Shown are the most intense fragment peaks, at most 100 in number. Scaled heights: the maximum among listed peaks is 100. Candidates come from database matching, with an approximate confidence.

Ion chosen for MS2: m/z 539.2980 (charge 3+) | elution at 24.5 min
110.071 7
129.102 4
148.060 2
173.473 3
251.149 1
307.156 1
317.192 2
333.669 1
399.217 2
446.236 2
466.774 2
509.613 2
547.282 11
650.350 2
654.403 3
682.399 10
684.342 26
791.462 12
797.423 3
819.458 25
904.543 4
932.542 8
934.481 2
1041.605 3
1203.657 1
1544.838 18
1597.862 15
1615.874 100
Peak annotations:
m/z 317.192: y3 +ARA
m/z 446.236: y4 +E
m/z 547.282: y5 +T
m/z 684.342: y6 +H
m/z 797.423: y7 +L
m/z 399.217: y7^2
m/z 934.481: y8 +H
m/z 1203.657: y11 +LGV
m/z 1544.838: y14 +GQR
m/z 682.399: b7
m/z 819.458: b8 +H
m/z 932.542: b9 +L
m/z 466.774: b9^2
m/z 650.350: b12^2 +HTE
m/z 333.669: y6-H2O^2
m/z 654.403: a7
m/z 791.462: a8
m/z 904.543: a9
m/z 1615.874: precursor
m/z 251.149: internal HL
m/z 110.071: immonium H
Matches: {"AGQRLGVHLHTEARA": 0.99}
Mods: none | Elemental formula: C68H114N26O20 | Calculated monoisotopic mass: 1614.8703 Da | Precursor error: +1.2 ppm | Intensity explained: 89% | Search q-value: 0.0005 | Source protein: Tumor necrosis factor ligand superfamily member 9 (TNFSF9, P41273) | Position in protein: 208-222 | Precursor neutral mass: 1614.872 Da

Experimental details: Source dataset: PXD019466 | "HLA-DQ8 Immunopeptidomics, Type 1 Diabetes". Organism(s): Homo sapiens. These are peptides measured without any protease digest. The peptides were measured on Orbitrap Fusion.